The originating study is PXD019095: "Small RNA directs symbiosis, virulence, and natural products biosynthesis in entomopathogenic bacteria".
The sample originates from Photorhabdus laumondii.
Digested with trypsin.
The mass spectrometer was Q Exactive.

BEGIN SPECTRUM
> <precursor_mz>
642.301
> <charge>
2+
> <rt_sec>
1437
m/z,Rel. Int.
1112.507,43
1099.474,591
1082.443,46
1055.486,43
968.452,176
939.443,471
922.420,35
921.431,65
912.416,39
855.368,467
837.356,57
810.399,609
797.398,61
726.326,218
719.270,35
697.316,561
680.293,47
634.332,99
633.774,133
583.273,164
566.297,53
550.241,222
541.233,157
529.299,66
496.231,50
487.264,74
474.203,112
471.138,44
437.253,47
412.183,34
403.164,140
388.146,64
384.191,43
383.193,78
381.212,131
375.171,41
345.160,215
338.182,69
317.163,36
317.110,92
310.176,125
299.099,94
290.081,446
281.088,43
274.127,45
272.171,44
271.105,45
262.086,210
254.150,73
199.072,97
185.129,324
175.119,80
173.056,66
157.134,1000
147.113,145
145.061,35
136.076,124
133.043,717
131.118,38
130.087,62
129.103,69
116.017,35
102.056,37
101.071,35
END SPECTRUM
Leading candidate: ALC[Carbamidomethyl]EINSDAYK (99%)
Modified residues: carbamidomethylation on C3
Monoisotopic mass: 1282.5864 Da
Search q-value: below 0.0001
Peak assignments: immonium E = 102.056, y1-H2O = 129.103, y1-NH3 = 130.087, immonium C(cam) = 133.043, immonium Y = 136.076, y1 = 147.113, a2 = 157.134, b2 = 185.129, internal-C[Carbamidomethyl]E-CO = 262.086, internal-LC[Carbamidomethyl] = 274.127, internal-C[Carbamidomethyl]E = 290.081, internal-NSD-H2O = 299.099, y2 = 310.176, internal-NSD = 317.110, a3 = 317.163, b3 = 345.160, y3 = 381.212, internal-NSDA = 388.146, internal-LC[Carbamidomethyl]E = 403.164, b4 = 474.203, y9-H2O^2+ = 541.233, y9^2+ = 550.241, y5 = 583.273, y6-NH3 = 680.293, y6 = 697.316, y7 = 810.399, y8-H2O = 921.431, y8-NH3 = 922.420, y8 = 939.443, y9-NH3 = 1082.443, y9 = 1099.474
Probable co-eluting peptide: QDEDYFSQPR, charge 2, m/z 642.78; its peaks: y1 = 175.119, y2 = 272.171, y4 = 487.264, y5 = 634.332, y6 = 797.398, y7 = 912.416